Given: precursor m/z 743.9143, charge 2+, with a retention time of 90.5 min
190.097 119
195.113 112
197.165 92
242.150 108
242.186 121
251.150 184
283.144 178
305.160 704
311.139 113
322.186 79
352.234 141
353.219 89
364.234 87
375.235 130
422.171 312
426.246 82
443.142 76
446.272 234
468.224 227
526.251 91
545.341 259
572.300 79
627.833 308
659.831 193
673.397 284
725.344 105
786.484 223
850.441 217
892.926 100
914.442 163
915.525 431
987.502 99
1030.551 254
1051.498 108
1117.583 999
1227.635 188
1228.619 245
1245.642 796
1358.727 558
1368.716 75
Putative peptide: KLQSDELQVASIR (almost certain, 99%)
Modifications: none | Precursor error: -0.7 ppm | Cleavages seen: 10 of 12 | Source protein: 4-hydroxy-tetrahydrodipicolinate reductase (dapB, Q8KBD8) | Location: 172-184 | Taxon: Chlorobaculum tepidum
Fragment annotation: y10 (1117.583), y11 (1245.642), y12 (1358.727), y8 (915.525), y6 (673.397), y5 (545.341), y9 (1030.551), y11-NH3 (1228.619), y4 (446.272), y7 (786.484), y11-H2O (1227.635), b3-H2O (352.234), y3 (375.235), b2 (242.186), internal LQ (242.150), b3-NH3 (353.219), b5 (572.300)

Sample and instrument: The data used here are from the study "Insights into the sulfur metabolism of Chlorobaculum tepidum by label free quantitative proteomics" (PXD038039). The biological material was derived from Chlorobaculum tepidum TLS. Recorded for this sample: material: whole cell lysate; time: 20 hours post incubation. Proteins were digested with trypsin. The spectra were recorded with HCD fragmentation.